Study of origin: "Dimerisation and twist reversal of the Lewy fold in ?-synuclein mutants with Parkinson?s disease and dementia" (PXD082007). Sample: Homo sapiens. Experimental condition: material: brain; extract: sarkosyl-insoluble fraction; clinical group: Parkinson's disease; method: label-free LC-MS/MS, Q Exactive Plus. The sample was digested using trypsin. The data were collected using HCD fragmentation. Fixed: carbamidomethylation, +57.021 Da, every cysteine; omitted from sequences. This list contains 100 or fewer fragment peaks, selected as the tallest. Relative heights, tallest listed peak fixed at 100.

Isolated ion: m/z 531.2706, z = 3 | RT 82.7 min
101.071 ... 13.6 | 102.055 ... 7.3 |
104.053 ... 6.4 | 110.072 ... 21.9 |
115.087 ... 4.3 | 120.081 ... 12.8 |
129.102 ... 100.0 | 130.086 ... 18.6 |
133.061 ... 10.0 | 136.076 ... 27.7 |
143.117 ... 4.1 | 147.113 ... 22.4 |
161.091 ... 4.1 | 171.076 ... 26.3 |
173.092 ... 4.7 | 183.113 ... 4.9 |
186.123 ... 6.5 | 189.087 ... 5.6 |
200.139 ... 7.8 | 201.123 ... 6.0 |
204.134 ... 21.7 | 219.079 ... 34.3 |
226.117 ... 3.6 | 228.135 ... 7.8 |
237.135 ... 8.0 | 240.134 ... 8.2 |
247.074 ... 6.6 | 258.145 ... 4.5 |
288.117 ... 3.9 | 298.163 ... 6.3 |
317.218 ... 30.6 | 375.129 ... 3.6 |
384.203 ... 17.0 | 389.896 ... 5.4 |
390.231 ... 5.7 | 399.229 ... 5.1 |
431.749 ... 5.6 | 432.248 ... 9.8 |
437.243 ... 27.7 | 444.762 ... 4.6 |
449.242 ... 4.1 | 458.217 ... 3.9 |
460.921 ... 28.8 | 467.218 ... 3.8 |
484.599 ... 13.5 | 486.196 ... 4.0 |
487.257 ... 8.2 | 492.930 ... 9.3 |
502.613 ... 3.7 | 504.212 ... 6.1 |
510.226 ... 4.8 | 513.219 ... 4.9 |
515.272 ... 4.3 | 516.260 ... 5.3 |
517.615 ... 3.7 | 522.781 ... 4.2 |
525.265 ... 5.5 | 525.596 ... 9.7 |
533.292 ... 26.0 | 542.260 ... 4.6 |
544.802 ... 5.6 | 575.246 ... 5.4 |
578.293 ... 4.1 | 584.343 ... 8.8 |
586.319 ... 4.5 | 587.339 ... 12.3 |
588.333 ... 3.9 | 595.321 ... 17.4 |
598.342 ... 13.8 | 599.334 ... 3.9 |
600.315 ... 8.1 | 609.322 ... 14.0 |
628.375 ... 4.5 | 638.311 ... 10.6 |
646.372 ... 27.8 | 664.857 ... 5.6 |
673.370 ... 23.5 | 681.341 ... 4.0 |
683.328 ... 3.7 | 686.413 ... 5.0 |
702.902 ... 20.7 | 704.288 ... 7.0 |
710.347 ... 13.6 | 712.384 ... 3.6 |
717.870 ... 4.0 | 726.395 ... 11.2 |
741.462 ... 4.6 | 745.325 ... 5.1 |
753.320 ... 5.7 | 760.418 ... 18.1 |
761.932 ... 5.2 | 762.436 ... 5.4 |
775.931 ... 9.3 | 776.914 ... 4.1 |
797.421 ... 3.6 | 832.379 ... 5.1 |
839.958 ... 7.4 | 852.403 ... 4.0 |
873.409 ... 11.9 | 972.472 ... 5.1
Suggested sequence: DMKEAEKNLTDLGK, 99%
Monoisotopic mass: 1590.7923 Da | Protein's organism: Homo sapiens | Stretches of unproven order: none
Matched peaks: 102.055 (imm(E)); 104.053 (imm(M)); 129.102 (y1-H2O); 130.086 (y1-NH3); 147.113 (y1); 186.123 (y2-H2O); 204.134 (y2); 219.079 (a2); 247.074 (b2); 258.145 (y5-H2O++); 317.218 (y3); 432.248 (y4); 444.762 (y8++); 486.196 (b4-H2O); 492.930 (y13+++); 504.212 (b4); 516.260 (y5-NH3); 525.265 (parent-H2O+++); 525.596 (parent-NH3+++); 533.292 (y5); 544.802 (y10++); 575.246 (b5); 600.315 (y11-H2O++); 609.322 (y11++); 646.372 (y6); 664.857 (y12-NH3++); 673.370 (y12++); 704.288 (b6); 760.418 (y7); 832.379 (b7)